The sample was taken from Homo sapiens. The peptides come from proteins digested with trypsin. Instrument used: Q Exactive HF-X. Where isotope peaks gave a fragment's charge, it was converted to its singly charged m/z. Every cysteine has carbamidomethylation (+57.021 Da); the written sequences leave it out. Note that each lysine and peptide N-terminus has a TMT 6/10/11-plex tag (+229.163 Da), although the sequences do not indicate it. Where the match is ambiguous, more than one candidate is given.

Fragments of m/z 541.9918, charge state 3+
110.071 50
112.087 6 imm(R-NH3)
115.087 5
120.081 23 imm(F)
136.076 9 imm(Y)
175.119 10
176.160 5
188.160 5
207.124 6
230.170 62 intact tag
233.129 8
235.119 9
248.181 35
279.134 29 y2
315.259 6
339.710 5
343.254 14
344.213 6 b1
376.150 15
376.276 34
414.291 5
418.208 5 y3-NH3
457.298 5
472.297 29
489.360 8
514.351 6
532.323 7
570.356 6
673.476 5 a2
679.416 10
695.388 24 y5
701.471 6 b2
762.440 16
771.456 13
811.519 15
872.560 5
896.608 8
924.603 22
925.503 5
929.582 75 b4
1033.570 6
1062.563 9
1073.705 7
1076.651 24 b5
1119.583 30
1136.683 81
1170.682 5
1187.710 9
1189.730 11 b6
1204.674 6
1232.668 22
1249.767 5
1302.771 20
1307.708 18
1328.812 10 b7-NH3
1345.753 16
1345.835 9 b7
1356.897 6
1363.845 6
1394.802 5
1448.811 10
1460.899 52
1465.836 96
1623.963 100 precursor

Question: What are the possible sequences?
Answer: NKLDFLRPY
Assignment confidence: firm, 99%
Not ruled out: n/a

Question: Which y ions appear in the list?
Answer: y2 and y5.

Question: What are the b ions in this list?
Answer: b1, b2, b4, b5, b6 and b7.

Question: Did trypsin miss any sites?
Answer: The number of missed sites is 1: after K2.